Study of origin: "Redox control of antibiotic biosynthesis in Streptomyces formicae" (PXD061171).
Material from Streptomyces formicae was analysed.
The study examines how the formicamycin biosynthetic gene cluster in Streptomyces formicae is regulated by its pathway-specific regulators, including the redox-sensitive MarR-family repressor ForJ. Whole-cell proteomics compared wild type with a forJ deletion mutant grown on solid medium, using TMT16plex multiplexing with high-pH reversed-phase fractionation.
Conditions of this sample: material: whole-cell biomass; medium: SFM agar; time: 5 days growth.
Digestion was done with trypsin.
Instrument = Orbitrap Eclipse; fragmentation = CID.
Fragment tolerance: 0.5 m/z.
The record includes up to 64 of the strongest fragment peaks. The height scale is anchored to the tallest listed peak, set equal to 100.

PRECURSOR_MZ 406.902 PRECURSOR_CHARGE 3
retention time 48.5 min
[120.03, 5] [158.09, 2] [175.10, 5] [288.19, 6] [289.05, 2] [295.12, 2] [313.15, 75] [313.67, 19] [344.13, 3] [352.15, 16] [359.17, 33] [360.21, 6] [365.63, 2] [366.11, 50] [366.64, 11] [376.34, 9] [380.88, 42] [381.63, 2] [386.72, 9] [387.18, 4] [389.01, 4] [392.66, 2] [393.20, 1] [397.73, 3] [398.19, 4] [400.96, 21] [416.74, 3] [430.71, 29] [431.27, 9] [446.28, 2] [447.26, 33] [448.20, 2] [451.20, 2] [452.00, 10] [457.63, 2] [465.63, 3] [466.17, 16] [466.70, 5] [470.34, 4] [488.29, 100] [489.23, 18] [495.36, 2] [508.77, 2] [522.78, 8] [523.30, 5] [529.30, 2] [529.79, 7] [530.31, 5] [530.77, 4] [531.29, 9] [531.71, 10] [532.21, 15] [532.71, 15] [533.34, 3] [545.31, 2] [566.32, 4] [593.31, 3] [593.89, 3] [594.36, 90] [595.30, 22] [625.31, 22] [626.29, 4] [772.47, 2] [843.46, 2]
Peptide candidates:
* [TMTpro]-AAFHEALR, probability 0.99
Formula: C49[13C]7H88N14[15N]2O14
Bond coverage: 7 of 7
Measured neutral mass: 1217.684 Da
Explained peaks:
mz,ion
488.29,y4
594.36,b3
313.15,y5++
366.11,b4++
359.17,y3
447.26,b2
430.71,b5++
625.31,y5
595.30,b3 isotope
400.96,p-H2O+++
489.23,y4 isotope
466.17,b6++
376.34,b1
386.72,y6++
522.78,b7++
288.19,y2
360.21,y3 isotope
120.03,imm F
175.10,y1
566.32,a3
626.29,y5 isotope
843.46,y7
448.20,b2 isotope
772.47,y6